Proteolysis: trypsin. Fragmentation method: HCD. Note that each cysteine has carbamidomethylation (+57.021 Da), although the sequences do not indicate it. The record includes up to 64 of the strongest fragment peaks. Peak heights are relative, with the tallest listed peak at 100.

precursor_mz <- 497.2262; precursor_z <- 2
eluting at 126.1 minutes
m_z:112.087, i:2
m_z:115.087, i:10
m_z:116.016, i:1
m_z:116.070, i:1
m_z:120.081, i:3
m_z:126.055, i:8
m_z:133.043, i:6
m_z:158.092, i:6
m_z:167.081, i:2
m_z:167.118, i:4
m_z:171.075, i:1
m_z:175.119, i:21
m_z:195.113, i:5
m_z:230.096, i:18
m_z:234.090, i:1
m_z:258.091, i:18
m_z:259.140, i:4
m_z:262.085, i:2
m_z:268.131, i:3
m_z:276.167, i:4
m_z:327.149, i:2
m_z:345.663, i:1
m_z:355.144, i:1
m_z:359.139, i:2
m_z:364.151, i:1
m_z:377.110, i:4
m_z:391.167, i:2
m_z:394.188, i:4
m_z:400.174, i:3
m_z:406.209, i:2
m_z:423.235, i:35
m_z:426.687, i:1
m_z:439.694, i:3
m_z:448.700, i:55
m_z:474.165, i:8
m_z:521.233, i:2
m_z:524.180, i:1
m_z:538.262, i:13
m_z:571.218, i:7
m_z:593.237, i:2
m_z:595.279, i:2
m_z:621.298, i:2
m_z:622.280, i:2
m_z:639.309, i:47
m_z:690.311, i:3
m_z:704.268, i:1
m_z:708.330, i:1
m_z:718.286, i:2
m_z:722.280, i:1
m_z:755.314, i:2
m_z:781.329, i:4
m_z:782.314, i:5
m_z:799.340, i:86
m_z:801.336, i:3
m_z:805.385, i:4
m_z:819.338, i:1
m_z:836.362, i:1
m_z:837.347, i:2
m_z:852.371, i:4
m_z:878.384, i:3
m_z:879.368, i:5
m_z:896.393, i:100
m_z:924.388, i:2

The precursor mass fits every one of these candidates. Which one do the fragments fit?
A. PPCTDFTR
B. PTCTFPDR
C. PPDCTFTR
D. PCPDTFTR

A: PPCTDFTR. b and y ions matched to peaks: 14 for A, 5 for B, 11 for C and 11 for D.

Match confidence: confident
Fragment matches: 896.39 is y7, 799.34 is y6, 448.70 is y7^2, 639.31 is y5, 423.24 is y3, 175.12 is y1, 230.10 is int(PC-28), 258.09 is int(PC), 538.26 is y4, 474.17 is int(PCTD), 571.22 is b5, 133.04 is immonium C(cam), 158.09 is y1-17, 782.31 is y6-17, 879.37 is y7-17, 195.11 is b2, 259.14 is y2-17, 167.12 is a2, 781.33 is y6-18, 377.11 is int(CTD), 276.17 is y2, 120.08 is immonium F, 439.69 is y7-18^2, 400.17 is y6^2, 878.38 is y7-18, 112.09 is immonium R-17, 718.29 is b6, 406.21 is y3-17, 359.14 is int(PCT), 262.09 is int(CT), 622.28 is y5-17, 391.17 is y6-18^2, 621.30 is y5-18, 327.15 is a3, 521.23 is y4-17, 234.09 is int(CT-28), 355.14 is b3, 722.28 is int(PCTDFT), 524.18 is int(CTDF), 364.15 is int(TDF), 819.34 is b7